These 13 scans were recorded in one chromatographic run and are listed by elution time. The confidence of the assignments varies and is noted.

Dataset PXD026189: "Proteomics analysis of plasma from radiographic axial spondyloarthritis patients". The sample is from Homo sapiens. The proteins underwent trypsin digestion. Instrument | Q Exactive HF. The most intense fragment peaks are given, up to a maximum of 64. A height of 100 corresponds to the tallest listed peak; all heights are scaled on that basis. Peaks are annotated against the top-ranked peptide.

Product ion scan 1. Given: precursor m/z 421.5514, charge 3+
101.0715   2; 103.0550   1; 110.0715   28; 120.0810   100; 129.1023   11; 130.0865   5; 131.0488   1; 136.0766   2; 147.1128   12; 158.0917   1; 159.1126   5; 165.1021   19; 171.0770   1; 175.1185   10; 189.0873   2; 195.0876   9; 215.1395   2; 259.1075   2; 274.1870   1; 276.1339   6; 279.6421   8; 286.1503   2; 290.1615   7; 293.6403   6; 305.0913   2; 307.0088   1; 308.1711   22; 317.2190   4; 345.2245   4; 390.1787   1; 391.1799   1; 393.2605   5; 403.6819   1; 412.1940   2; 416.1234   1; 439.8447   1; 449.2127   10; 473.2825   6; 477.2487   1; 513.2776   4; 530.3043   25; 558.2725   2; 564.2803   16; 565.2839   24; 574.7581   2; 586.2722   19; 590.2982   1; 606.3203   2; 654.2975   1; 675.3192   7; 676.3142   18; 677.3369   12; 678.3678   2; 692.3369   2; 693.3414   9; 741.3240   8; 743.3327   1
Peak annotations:
* 175.12 = y1
* 274.19 = y2
* 345.22 = y3
* 473.28 = y4
* 530.30 = y5
* 286.15 = b2
* 449.21 = b3
* 586.27 = b4
* 293.64 = b4^2
* 158.09 = y1-17
* 513.28 = y5-17
* 101.07 = Imm-Q
* 110.07 = Imm-H
* 120.08 = Imm-F
* 136.08 = Imm-Y
Shortlist:
1. REYHFGQAVR [0.99]
Modified residues: none

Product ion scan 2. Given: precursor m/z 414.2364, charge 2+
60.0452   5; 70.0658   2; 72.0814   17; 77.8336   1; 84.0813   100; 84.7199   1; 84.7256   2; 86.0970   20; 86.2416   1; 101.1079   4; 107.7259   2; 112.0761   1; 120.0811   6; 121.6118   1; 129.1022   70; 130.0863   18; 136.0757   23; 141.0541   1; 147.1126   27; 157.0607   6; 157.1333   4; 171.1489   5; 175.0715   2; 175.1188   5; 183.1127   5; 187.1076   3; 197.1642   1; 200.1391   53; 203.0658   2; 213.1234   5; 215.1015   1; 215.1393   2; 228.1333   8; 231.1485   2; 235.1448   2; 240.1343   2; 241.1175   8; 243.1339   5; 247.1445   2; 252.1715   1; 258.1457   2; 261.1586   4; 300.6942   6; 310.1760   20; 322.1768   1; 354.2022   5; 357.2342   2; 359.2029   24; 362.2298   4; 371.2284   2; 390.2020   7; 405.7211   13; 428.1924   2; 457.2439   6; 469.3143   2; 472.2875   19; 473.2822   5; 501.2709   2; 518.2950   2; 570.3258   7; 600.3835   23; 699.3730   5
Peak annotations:
* 213.12 = y2
* 310.18 = y3
* 457.24 = y4
* 699.37 = y6
* 371.23 = b3
* 518.30 = b4
* 354.20 = b3-17
* 501.27 = b4-17
* 101.11 = a1
* 405.72 = parent-17^2
* 70.07 = Imm-P
* 84.08 = Imm-K-17
* 86.10 = Imm-L/I
* 120.08 = Imm-F
Shortlist:
1. KIEFPPP [0.35]
2. KEIFPPP [0.10]
3. something else [0.55]

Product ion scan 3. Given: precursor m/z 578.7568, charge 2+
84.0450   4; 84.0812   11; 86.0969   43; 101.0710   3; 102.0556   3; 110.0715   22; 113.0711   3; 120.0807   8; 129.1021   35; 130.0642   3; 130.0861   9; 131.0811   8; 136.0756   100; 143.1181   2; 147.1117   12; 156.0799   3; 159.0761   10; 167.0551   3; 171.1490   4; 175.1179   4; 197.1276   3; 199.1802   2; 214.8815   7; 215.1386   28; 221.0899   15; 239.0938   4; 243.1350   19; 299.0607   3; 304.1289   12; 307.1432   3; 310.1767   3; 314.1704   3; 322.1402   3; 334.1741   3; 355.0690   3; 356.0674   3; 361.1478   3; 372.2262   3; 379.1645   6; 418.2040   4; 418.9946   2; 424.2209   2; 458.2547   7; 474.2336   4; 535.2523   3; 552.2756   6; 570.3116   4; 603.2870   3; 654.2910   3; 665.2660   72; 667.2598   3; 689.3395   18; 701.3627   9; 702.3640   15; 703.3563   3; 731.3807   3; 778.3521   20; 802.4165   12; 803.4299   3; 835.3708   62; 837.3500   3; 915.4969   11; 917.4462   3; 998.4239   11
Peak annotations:
* 418.20 = y3
* 665.27 = y5
* 778.35 = y6
* 835.37 = y7
* 998.42 = y8
* 159.08 = b2
* 322.14 = b3
* 379.16 = b4
* 304.13 = b3-18
* 361.15 = b4-18
* 474.23 = b5-18
* 131.08 = a2
* 221.09 = internal YG
* 334.17 = internal YGL
* 84.05 = Imm-Q-17
* 86.10 = Imm-L/I
* 101.07 = Imm-Q
* 136.08 = Imm-Y
Shortlist:
1. GTYGLSC[+57.0215]QRD [0.99]
Modified residues: carbamidomethylation on C7

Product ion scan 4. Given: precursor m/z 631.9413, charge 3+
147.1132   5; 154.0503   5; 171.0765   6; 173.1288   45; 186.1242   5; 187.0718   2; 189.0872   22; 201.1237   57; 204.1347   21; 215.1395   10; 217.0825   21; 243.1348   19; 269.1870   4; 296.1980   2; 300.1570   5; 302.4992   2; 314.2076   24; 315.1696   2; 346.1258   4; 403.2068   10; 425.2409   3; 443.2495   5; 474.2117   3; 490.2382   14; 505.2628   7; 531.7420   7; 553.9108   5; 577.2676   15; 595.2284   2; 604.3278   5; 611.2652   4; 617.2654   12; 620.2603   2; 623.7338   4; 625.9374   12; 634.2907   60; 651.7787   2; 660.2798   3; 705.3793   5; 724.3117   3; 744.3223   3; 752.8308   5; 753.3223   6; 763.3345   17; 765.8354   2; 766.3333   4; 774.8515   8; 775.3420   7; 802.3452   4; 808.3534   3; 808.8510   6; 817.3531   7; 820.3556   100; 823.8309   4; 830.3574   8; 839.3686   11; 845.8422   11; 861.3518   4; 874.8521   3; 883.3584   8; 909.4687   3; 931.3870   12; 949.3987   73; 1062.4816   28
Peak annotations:
* 147.11 = y1
* 204.13 = y2
* 505.26 = y5
* 604.33 = y6
* 705.38 = y7
* 909.47 = y9
* 660.28 = y12^2
* 774.85 = y14^2
* 839.37 = y15^2
* 217.08 = b2
* 346.13 = b3
* 595.23 = b10^2
* 845.84 = b15^2
* 186.12 = y2-18
* 315.17 = y3-18
* 766.33 = y14-17^2
* 189.09 = a2
* 625.94 = parent-18^3
Shortlist:
1. SEETKENEGFTVTAEGK + a potassium ion in place of a proton (+37.956 Da) (site open) [0.90]

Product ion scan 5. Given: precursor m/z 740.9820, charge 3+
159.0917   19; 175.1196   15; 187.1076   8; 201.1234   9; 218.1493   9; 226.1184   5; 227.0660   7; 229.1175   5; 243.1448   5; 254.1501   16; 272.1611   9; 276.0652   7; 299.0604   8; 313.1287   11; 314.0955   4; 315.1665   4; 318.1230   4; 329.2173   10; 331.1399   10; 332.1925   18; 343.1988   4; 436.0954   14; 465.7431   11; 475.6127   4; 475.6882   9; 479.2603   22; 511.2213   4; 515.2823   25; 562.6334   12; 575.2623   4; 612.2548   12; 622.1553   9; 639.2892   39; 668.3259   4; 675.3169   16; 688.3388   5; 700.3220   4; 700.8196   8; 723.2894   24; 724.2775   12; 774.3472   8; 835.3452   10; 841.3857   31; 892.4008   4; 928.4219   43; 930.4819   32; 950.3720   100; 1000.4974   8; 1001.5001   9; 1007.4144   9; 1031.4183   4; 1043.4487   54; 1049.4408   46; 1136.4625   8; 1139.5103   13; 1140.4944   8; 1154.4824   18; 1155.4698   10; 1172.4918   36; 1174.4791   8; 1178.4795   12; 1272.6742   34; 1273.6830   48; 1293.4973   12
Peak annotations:
* 218.15 = y2
* 332.19 = y3
* 479.26 = y4
* 639.29 = y5
* 841.39 = y7
* 928.42 = y8
* 1043.45 = y9
* 1172.49 = y10
* 329.22 = b3
* 515.28 = b5
* 675.32 = b6
* 835.35 = b7
* 950.37 = b8
* 475.69 = b8^2
* 1049.44 = b9
* 1178.48 = b10
* 1293.50 = b11
* 201.12 = y2-17
* 315.17 = y3-17
* 1154.48 = y10-18
* 1155.47 = y10-17
* 1031.42 = b9-18
* 229.12 = internal VE
* 276.07 = internal C[+57.0215]D
* 436.10 = internal C[+57.0215]C[+57.0215]D
Shortlist:
1. KSLGEC[+57.0215]C[+57.0215]DVEDSTTC[+57.0215]FNAK [0.99]
Modified residues: carbamidomethylation on C6, carbamidomethylation on C7 and carbamidomethylation on C15

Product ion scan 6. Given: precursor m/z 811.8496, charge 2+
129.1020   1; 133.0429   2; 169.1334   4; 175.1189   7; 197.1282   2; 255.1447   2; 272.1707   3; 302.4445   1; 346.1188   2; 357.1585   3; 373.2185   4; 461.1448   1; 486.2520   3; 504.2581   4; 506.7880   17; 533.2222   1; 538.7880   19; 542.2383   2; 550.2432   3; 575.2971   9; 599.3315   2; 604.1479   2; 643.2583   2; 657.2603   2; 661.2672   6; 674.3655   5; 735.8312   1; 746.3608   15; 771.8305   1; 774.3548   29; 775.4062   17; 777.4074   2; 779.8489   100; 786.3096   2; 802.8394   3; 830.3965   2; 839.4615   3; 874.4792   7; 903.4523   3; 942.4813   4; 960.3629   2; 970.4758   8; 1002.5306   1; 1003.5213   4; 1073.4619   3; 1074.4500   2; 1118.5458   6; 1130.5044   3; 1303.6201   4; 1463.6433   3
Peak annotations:
* 175.12 = y1
* 550.24 = y4
* 538.79 = y9^2
* 604.15 = b5
* 960.36 = b8
* 486.25 = y4-64
* 533.22 = y4-17
* 599.33 = y5-64
* 903.45 = y7-17
* 1002.53 = y8-17
* 506.79 = y9-64^2
* 779.85 = parent-64^2
* 802.84 = parent-18^2
* 133.04 = Imm-C(cam)
Shortlist:
1. C[+39.9949]C[+57.0215]QDGVTRLPMM[+15.9949]R [0.20]
2. C[+39.9949]C[+57.0215]QDGVTRLPM[+15.9949]MR [0.15]
3. something else [0.65]

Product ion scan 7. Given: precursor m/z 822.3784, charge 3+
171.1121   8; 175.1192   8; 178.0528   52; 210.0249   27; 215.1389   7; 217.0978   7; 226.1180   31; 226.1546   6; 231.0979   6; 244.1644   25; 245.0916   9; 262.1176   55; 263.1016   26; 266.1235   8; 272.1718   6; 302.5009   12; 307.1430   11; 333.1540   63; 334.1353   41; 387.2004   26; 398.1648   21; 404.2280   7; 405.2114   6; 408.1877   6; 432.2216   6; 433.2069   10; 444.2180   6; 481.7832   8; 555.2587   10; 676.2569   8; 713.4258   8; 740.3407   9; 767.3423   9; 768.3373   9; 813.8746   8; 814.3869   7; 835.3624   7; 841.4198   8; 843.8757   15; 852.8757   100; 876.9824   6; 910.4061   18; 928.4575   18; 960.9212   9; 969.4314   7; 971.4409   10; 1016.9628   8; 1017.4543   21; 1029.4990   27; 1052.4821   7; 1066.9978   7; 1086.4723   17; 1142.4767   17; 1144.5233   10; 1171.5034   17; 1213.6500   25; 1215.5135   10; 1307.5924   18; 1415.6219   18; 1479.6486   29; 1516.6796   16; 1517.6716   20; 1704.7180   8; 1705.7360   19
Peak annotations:
* 307.14 = y2
* 408.19 = y3
* 555.26 = y4
* 841.42 = y7
* 928.46 = y8
* 1029.50 = y9
* 1144.52 = y10
* 1307.59 = y11
* 1479.65 = y13
* 852.88 = y15^2
* 960.92 = y17^2
* 1017.45 = y18^2
* 1067.00 = y19^2
* 262.12 = b2
* 333.15 = b3
* 432.22 = b4
* 843.88 = y15-18^2
* 245.09 = b2-17
* 404.23 = a4
* 171.11 = internal AV
* 215.14 = internal LT
* 226.12 = internal PQ
* 398.16 = internal N[+0.9840]PQG
* 676.26 = internal PQGDYD
Shortlist:
1. FNAVLTN[+0.9840]PQGDYDTSTGKFTC[+57.0215]K [0.90]
2. FNAVLTNPQ[+0.9840]GDYDTSTGKFTC[+57.0215]K [0.05]
Modified residues: deamidation on N7 and carbamidomethylation on C21

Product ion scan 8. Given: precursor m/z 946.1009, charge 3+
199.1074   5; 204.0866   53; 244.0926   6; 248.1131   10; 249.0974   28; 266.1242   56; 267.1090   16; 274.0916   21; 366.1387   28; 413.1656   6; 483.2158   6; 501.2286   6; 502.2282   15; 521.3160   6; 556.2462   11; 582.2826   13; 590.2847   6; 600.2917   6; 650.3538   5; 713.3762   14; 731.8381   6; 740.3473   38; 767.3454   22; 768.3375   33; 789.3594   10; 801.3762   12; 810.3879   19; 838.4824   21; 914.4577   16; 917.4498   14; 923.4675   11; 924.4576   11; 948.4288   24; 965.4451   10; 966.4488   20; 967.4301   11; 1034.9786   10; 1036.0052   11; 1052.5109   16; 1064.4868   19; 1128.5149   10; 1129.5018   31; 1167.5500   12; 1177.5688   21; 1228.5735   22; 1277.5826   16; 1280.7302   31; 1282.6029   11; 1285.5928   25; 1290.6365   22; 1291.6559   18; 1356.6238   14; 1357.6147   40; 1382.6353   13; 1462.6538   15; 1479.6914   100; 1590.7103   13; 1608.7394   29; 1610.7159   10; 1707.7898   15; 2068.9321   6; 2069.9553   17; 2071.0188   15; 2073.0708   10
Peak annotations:
* 521.32 = y4
* 650.35 = y5
* 810.39 = y6
* 923.47 = y7
* 1052.51 = y8
* 1167.55 = y9
* 1382.64 = y11
* 1479.69 = y12
* 740.35 = y12^2
* 1608.74 = y13
* 1707.79 = y14
* 2068.93 = y17
* 1034.98 = y17^2
* 1285.59 = y21^2
* 266.12 = b2
* 767.35 = b6
* 965.45 = b8
* 1128.51 = b9
* 1356.62 = b11
* 1462.65 = y12-17
* 731.84 = y12-17^2
* 1590.71 = y13-18
* 1228.57 = y20-17^2
* 248.11 = b2-18
* 249.10 = b2-17
* 948.43 = b8-17
* 556.25 = b9-17^2
* 199.11 = internal PT
* 483.22 = internal QPQE
* 502.23 = internal PQEF
* 590.28 = internal PTYVE
* 966.45 = b8+i
Shortlist:
1. HQPQEFPTYVEPTNDEIC[+57.0215]EAFRK as its M+1 isotope [0.90]
Modified residues: carbamidomethylation on C18

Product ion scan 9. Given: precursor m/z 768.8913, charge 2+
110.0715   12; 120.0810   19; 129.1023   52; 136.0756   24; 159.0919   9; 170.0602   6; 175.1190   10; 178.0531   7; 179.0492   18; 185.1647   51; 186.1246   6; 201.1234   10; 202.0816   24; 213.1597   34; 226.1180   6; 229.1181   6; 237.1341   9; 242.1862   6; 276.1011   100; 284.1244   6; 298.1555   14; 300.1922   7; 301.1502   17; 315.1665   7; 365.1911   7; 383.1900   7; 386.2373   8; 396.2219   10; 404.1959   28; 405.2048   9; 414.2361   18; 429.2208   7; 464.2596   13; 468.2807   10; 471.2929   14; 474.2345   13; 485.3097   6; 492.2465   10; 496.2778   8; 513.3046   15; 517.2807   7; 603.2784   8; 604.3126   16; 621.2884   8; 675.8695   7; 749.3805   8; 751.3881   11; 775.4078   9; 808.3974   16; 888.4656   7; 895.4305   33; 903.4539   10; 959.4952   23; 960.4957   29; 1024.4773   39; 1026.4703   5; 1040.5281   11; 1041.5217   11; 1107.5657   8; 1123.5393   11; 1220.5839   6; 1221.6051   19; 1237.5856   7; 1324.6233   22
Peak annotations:
* 179.05 = y1
* 276.10 = y2
* 404.20 = y3
* 517.28 = y4
* 604.31 = y5
* 751.39 = y6
* 808.40 = y7
* 895.43 = y8
* 1024.48 = y9
* 1123.54 = y10
* 1237.59 = y11
* 1324.62 = y12
* 213.16 = b2
* 300.19 = b3
* 414.24 = b4
* 513.30 = b5
* 396.22 = b4-18
* 496.28 = b5-17
* 185.16 = a2
* 386.24 = a4
* 485.31 = a5
* 201.12 = internal LS
* 202.08 = internal SN
* 229.12 = internal VE
* 242.19 = internal LK
* 301.15 = internal SNV
* 315.17 = internal LSN
* 120.08 = Imm-F
Shortlist:
1. VLSNVESGFSLKPC[+57.0215] [0.99]
Modified residues: carbamidomethylation on C14

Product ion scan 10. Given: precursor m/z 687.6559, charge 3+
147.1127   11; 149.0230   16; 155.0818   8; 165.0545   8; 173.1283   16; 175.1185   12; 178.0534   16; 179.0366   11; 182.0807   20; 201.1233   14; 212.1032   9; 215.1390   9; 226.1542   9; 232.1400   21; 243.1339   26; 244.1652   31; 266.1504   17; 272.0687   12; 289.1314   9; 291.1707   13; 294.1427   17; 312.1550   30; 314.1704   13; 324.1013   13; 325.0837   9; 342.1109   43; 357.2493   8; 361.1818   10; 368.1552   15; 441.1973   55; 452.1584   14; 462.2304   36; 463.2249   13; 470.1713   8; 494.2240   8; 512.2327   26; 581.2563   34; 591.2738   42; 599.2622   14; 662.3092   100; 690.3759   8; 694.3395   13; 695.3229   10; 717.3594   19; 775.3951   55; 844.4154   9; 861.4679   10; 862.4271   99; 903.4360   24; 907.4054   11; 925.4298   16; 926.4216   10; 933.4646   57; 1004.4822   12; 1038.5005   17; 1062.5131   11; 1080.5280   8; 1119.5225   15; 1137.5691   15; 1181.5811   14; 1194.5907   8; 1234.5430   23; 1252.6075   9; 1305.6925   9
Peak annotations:
* 182.08 = y1
* 342.11 = y2
* 470.17 = y3
* 925.43 = b8
* 1038.50 = b9
* 1137.57 = b10
* 1194.59 = b11
* 324.10 = y2-18
* 452.16 = y3-18
* 1119.52 = y10-17
* 907.41 = b8-18
* 694.34 = b13-18^2
Shortlist:
1. FSC[+57.0215]KPGFTIVGPNSVQC[+57.0215]Y [0.90]
Modified residues: carbamidomethylation on C3 and carbamidomethylation on C17

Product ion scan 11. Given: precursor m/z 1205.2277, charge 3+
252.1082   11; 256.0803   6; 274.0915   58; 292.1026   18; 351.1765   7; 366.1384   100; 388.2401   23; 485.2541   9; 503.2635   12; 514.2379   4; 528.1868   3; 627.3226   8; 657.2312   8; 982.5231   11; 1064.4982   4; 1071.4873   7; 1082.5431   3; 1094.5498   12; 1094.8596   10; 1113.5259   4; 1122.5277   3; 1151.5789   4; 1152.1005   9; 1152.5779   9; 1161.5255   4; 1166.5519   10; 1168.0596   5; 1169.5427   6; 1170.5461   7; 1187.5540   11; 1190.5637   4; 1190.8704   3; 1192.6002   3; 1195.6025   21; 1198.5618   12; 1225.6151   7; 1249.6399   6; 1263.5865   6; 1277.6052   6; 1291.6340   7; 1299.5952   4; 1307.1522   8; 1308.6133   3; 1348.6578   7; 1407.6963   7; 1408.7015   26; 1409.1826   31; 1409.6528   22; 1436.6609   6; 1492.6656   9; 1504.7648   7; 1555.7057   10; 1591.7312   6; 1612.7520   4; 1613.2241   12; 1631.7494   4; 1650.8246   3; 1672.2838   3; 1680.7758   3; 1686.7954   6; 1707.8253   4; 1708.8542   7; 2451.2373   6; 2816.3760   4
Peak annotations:
* 388.24 = y3
* 503.26 = y4
* 1166.55 = y32^3
* 1113.53 = b20^2
* 1555.71 = b29^2
* 1613.22 = b30^2
* 485.25 = y4-18
* 1071.49 = y11-17
* 1168.06 = y21-18^2
* 514.24 = b9-18^2
* 1161.53 = b21-17^2
Shortlist:
1. DTDRFSSHVGGTLGQFYQ[+0.9840]EVLWGSPAASDDGRR as its M+1 isotope [0.30]
2. DTDRFSSHVGGTLGQ[+0.9840]FYQEVLWGSPAASDDGRR as its M+1 isotope [0.25]
3. something else [0.45]

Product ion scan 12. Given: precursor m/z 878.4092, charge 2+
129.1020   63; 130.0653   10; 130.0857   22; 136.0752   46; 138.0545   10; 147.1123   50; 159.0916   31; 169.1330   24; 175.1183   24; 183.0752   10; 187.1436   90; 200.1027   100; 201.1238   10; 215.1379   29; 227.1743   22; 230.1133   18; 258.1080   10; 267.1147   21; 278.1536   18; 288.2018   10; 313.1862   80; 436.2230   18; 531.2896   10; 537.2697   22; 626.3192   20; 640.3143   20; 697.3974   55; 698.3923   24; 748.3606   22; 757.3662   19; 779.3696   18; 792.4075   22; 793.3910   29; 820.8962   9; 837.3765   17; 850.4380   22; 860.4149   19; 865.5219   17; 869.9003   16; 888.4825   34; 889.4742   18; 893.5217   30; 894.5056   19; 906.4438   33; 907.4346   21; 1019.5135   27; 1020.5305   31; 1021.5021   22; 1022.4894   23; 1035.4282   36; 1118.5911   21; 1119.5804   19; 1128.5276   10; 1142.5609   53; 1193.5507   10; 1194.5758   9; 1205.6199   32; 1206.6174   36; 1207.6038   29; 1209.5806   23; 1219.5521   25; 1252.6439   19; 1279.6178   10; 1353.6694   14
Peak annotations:
* 147.11 = y1
* 278.15 = y2
* 436.22 = y4
* 537.27 = y5
* 1022.49 = y9
* 820.90 = y13^2
* 1035.43 = b7
* 1219.55 = b9
* 129.10 = y1-18
* 130.09 = y1-17
* 869.90 = parent-17^2
* 159.09 = Imm-W
Shortlist:
1. DREWFWDLATGTMK [0.99]
Modified residues: none

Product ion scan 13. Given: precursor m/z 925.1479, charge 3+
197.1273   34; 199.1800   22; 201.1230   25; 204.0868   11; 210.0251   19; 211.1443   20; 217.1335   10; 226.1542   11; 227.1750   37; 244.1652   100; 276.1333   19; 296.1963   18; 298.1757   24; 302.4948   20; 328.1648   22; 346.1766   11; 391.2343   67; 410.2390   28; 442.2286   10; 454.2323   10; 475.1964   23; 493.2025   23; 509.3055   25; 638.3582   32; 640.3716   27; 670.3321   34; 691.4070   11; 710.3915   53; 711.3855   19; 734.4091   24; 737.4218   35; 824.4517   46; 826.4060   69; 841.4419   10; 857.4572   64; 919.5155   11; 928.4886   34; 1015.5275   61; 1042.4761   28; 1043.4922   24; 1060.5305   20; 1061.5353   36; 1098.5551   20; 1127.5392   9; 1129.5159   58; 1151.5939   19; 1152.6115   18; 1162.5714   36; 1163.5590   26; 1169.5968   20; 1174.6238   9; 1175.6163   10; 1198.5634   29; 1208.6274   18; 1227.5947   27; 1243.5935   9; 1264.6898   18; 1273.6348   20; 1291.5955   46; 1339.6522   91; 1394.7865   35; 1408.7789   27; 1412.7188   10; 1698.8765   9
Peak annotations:
* 244.17 = y2
* 391.23 = y3
* 710.39 = y6
* 857.46 = y7
* 928.49 = y8
* 1015.53 = y9
* 1162.57 = y10
* 1291.60 = y11
* 201.12 = b2
* 298.18 = b3
* 226.15 = y2-18
* 1098.56 = y10-64
* 691.41 = b7-18
* 919.52 = b9-18
* 276.13 = internal AFG
* 296.20 = internal VPV
* 328.16 = internal PFT-18
* 346.18 = internal PFT
* 410.24 = internal PVVN
* 442.23 = internal VNVE
* 509.31 = internal PVVNV
Shortlist:
1. TVPVVNVEVSPFTIEM[+15.9949]SAFGYVFPK [0.90]
Modified residues: oxidation on M16